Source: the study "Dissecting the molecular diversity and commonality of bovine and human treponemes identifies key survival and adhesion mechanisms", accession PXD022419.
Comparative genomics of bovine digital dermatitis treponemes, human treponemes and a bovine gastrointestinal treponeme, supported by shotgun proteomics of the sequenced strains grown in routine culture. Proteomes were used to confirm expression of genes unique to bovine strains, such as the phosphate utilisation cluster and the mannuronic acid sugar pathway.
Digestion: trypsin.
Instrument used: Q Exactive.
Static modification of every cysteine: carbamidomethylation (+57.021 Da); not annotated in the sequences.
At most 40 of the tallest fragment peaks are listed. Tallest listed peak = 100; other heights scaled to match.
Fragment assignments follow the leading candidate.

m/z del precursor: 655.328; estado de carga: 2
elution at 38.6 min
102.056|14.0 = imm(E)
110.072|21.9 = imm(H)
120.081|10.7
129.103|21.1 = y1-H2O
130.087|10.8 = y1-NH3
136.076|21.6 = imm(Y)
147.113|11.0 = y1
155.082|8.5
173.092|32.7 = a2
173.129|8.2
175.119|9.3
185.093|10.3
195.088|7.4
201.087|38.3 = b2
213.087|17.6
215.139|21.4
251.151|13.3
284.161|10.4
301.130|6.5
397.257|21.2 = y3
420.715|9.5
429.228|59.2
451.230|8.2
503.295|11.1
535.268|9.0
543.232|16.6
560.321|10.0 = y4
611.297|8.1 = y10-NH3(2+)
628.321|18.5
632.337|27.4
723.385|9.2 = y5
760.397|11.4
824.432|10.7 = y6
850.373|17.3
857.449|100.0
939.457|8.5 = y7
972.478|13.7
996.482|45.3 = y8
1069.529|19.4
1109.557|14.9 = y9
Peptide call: AELGDTYYHLK
Estimated confidence: near certain
Mods: none; Cleavages seen: 8 of 10; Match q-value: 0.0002